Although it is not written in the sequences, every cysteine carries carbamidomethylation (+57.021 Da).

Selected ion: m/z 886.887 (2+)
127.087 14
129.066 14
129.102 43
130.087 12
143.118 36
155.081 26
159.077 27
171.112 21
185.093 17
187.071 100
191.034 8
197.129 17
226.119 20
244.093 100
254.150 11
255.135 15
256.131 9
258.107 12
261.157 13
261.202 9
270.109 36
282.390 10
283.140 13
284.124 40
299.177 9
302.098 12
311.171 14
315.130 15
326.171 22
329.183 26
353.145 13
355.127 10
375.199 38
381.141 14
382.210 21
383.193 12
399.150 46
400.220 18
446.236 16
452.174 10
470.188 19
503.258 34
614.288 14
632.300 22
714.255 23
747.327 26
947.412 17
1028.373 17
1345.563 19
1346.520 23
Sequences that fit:
  GEGLAPGEDAEDEGAGGNK (prob. 0.98)
Calculated monoisotopic mass: 1771.7497 Da | Share of listed intensity explained: 57% | Cleavages seen: 10 of 18 | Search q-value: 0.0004 | From protein: Intraflagellar transport protein 122 homolog (IFT122, H9CTG6) | Taxon: Chlamydomonas reinhardtii | Order not fixed by the main ion series: G1-E2, L4-A5, P6-D9, A10-E11, N18-K19
Labelled peaks:
127.087 14 unknown
129.066 14 unknown
129.102 43 y1-H2O
130.087 12 y1-NH3
143.118 36 unknown
155.081 26 unknown
159.077 27 a2
171.112 21 unknown
185.093 17 unknown
187.071 100 b2
191.034 8 unknown
197.129 17 unknown
226.119 20 internal APG
244.093 100 b3
254.150 11 unknown
255.135 15 unknown
256.131 9 unknown
258.107 12 internal EGA
261.157 13 y2
261.202 9 unknown
270.109 36 unknown
282.390 10 unknown
283.140 13 unknown
284.124 40 internal PGE
299.177 9 unknown
302.098 12 internal GED
311.171 14 unknown
315.130 15 internal EGAG
326.171 22 unknown
329.183 26 unknown
353.145 13 unknown
355.127 10 unknown
375.199 38 y4
381.141 14 unknown
382.210 21 unknown
383.193 12 unknown
399.150 46 internal PGED
400.220 18 unknown
446.236 16 y5
452.174 10 unknown
470.188 19 internal PGEDA
503.258 34 y6
614.288 14 y7-H2O
632.300 22 y7
714.255 23 unknown
747.327 26 y8
947.412 17 y10
1028.373 17 unknown
1345.563 19 y14
1346.520 23 unknown

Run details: The biological source of the sample is Chlamydomonas reinhardtii. The sample: strain: M32; genotype: wild type; material: isolated cilia. The digesting enzyme was trypsin. Run on Q Exactive HF, fragmented with HCD.